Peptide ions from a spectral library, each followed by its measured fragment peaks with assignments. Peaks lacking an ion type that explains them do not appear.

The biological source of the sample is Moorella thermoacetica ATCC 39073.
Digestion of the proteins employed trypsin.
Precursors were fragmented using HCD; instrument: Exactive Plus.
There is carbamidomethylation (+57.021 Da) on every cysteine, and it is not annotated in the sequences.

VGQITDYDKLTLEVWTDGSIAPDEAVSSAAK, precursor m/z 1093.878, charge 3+
229.117 10 EV internal
285.154 35 b(3)
342.203 14 LEV internal
370.243 9 a(4)
398.237 11 b(4)
413.164 10 APDE internal
463.250 24 y(5)
614.310 11 b(6)
633.352 11 y(7)
730.370 14 b(13)-17^2
738.877 12 b(13)^2
762.392 12 y(8)
777.375 10 b(7)
892.404 10 b(8)
974.474 100 y(10)
1045.511 81 y(11)
1133.576 9 b(10)
1134.573 11 b(10)+i
1158.596 22 y(12)
1202.112 16 b(22)^2
1234.622 12 b(11)
1302.641 25 y(14)
1399.661 10 y(15)-18
1417.669 45 y(15)
1476.749 15 b(13)
1477.754 15 b(13)+i
1518.720 35 y(16)
1575.817 21 b(14)
1704.805 15 y(17)
Conf.: secure

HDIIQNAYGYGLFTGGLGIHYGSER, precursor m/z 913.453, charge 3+
193.097 45 YG-28 internal
221.092 25 YG internal
253.093 81 b(2)
278.113 14 GYG internal
290.114 21 YGS-18 internal
308.124 22 YGS internal
348.166 33 b(3)-18
366.177 53 b(3)
374.673 24 y(6)^2
448.215 46 y(4)
479.261 34 b(4)
573.290 22 y(11)^2
607.322 28 b(5)
611.277 63 y(5)
615.294 19 y(12)-17^2
616.788 18 b(11)^2
623.812 17 y(12)^2
624.314 20 y(12)^2+i
697.345 16 y(13)^2
721.363 25 b(6)
748.337 82 y(6)
792.399 54 b(7)
861.423 24 y(7)
918.443 88 y(8)
955.461 37 b(8)
1031.535 17 y(9)
1088.546 35 y(10)
1145.571 100 y(11)
1175.551 21 b(10)
1232.570 70 b(11)
1246.618 98 y(12)
1345.652 40 b(12)
1393.688 68 y(13)
1563.791 33 y(15)
1783.874 23 y(17)
Conf.: secure

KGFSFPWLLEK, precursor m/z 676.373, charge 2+
101.107 6 a(1)
102.055 18 imm. E
120.080 100 imm. F
129.102 87 y(1)-18
130.086 22 y(1)-17
147.112 36 y(1)
159.091 15 imm. W
169.096 9 b(2)-17
186.123 12 b(2)
258.143 18 y(2)-18
276.154 12 y(2)
389.238 13 y(3)
397.219 13 PWL internal
567.289 7 b(5)
785.448 15 y(6)
850.418 13 b(7)
963.504 13 b(8)
1019.543 8 y(8)
1076.575 6 b(9)
1223.649 12 y(10)
Conf.: secure

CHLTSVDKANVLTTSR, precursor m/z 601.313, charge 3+
133.043 9 a(1)
175.119 56 y(1)
185.165 26 VL-28 internal
187.143 11 LT-28 internal
213.159 22 VL internal
215.139 17 LT internal
244.128 15 DK internal
251.150 10 HL internal
270.101 12 a(2)
298.096 100 b(2)
363.198 11 y(3)
411.180 42 b(3)
464.245 46 y(4)
495.286 11 y(9)^2
497.739 13 b(9)-18^2
512.227 8 b(4)
577.329 92 y(5)
595.636 9 p-17^3
645.859 12 y(12)^2
676.398 35 y(6)
680.314 17 b(6)-18
696.379 23 y(13)^2
752.918 26 y(14)^2
790.440 71 y(7)
813.349 21 b(7)
861.477 48 y(8)
1104.608 13 y(10)
Conf.: secure

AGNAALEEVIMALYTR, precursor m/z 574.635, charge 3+
129.065 4 b(2)
136.075 12 imm. Y
157.133 8 AL-28 internal
158.092 5 y(1)-17
175.089 6 MA-28 internal
175.118 25 y(1)
185.128 6 AL internal
186.086 3 NA internal
203.084 10 MA internal
215.139 8 LE-28 internal
217.136 9 IM-28 internal
241.081 4 EE-18 internal
243.107 12 b(3)
243.133 8 LE internal
245.130 3 IM internal
259.091 7 EE internal
259.138 8 y(2)-17
265.117 4 YT internal
276.166 14 y(2)
286.150 4 a(4)
297.117 7 b(4)-17
314.142 8 b(4)
316.167 7 IMA internal
358.160 4 EEV internal
368.155 9 b(5)-17
372.175 5 LEE internal
385.180 8 b(5)
422.203 9 y(3)-17
439.228 53 y(3)
443.211 4 ALEE internal
481.239 8 b(6)-17
498.265 5 b(6)
552.312 55 y(4)
610.279 8 b(7)-17
623.349 94 y(5)
627.309 5 b(7)
738.337 4 b(8)-18
739.322 17 b(8)-17
754.388 100 y(6)
756.350 22 b(8)
837.410 5 b(9)-18
838.390 14 b(9)-17
855.416 16 b(9)
867.472 38 y(7)
966.536 7 y(8)
968.497 9 b(10)
1095.587 6 y(9)
Conf.: secure

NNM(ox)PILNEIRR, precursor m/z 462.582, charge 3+
102.055 6 imm. E
112.087 5 imm. R-17
175.119 35 y(1)
212.067 12 b(2)-17
222.656 14 y(3)^2
229.094 19 b(2)
312.130 4 b(3)-64
337.541 4 y(8)^3
344.200 4 y(5)^2
359.102 4 b(3)-17
400.741 14 y(6)^2
441.250 11 p-64^3
457.285 12 y(7)^2
497.296 8 y(8)-17^2
505.809 100 y(8)^2
547.328 22 y(9)-64^2
579.327 9 y(9)^2
670.361 4 y(5)-17
783.452 7 y(6)-17
Conf.: secure